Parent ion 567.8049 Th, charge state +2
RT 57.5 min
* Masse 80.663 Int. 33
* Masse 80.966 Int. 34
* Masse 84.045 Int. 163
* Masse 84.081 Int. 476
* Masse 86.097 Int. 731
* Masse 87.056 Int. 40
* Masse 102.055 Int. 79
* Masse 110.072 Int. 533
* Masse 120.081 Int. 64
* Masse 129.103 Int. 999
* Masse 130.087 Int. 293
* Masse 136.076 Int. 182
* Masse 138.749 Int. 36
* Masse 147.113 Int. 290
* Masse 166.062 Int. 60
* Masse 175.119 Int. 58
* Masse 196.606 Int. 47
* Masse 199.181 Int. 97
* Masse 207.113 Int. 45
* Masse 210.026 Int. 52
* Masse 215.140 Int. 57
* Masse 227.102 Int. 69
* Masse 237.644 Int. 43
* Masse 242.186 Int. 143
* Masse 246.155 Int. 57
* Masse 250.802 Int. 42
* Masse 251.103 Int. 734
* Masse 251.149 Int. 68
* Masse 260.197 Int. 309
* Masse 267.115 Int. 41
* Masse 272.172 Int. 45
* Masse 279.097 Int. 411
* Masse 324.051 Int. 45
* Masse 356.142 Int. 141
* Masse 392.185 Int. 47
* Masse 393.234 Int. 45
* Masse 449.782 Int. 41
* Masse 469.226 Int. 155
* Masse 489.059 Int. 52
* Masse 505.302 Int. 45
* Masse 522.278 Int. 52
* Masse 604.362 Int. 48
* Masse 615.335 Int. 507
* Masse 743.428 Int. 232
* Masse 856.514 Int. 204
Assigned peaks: y1+ +K = 147.113, y2+ +L = 260.197, y5+ +PEE = 615.335, y6+ +K = 743.428, y7+ +L = 856.514, b2+ +DY = 279.097, b3+ +L = 392.185, y1-H2O+ = 129.103, y1-NH3+ = 130.087, y2-H2O+ = 242.186, a2+ = 251.103, PE internal = 227.102, PEE internal = 356.142, immonium E-H2O = 84.045, immonium K-NH3 = 84.081, immonium L/I = 86.097, immonium E = 102.055, immonium Y = 136.076
Top candidate: DYLKPEELK (99%)
Mods: none
Chemical formula: C52H83N11O17
Mass error: -1.4 ppm
Matched intensity: 76%
Bond coverage: 5 of 8
Source protein: DNA topoisomerase 1 (topA, Q9ZMV7)
Residues: 361-369
Species: Helicobacter pylori
Order not shown by the fragments: D1-Y2, P5-E7

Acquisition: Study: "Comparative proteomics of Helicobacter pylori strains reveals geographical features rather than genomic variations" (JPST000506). Conditions of this sample: organism: Helicobacter pylori. enzyme=trypsin.